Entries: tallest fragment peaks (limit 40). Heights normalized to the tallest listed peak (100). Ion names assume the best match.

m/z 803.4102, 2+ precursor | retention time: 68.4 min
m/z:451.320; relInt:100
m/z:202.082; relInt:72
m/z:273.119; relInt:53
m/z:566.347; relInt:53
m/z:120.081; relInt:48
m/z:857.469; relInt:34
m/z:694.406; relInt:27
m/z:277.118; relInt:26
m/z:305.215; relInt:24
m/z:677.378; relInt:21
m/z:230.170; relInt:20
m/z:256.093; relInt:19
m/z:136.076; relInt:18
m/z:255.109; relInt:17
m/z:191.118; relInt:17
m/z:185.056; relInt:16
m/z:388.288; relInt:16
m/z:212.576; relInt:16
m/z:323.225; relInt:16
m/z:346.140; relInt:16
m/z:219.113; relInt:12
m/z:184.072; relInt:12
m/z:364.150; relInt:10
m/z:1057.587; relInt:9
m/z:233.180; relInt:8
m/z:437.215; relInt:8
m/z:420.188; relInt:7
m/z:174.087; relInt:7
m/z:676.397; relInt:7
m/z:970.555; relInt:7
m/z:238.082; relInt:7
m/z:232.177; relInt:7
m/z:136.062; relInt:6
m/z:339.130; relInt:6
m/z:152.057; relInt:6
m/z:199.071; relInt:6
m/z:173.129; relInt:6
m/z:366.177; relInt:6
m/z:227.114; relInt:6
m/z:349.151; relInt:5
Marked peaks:
451.320,y1 +K(+304.21)
566.347,y2 +D
694.406,y3 +Q
857.469,y4 +Y
970.555,y5 +L
1057.587,y6 +S
202.082,b2 +NS
273.119,b3 +A
420.188,b4 +F
676.397,y3-H2O
677.378,y3-NH3
184.072,b2-H2O
185.056,b2-NH3
255.109,b3-H2O
256.093,b3-NH3
174.087,a2
191.118,AF-CO internal
219.113,AF internal
277.118,FE internal
346.140,FES-H2O internal
364.150,FES internal
120.081,immonium F
136.076,immonium Y
305.215,intact tag
Suggested sequence: NSAFESLYQDK(+304.21)
Chance of being right: 0.99
Chemical formula: C65[13C]7H109N15[15N]2O24
Calculated mass: 1604.8007 Da
Error: +3.2 ppm
Explained intensity: 82%
Bonds covered: 9 of 10
Protein: U5 small nuclear ribonucleoprotein 200 kDa helicase (Snrnp200, Q6P4T2)
Position in protein: 1314-1324
Organism: Mus musculus
Stretches of unproven order: N1-S2

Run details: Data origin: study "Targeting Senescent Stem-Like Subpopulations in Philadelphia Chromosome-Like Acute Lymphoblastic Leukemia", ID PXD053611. The material is from Mus musculus. Sample conditions: run type: fraction series; material: leukemia cells from xenograft; health: CRLF2-rearranged Ph-like B-cell acute lymphoblastic leukemia; treatment: ruxolitinib in vivo; extract: TiO2 phosphopeptide enrichment; mixed channels: ruxolitinib 0, 3, 7, 28, 56 days in two xenograft models; fraction: 13. Protease: trypsin. How were the spectra acquired? On Q Exactive HF, using HCD.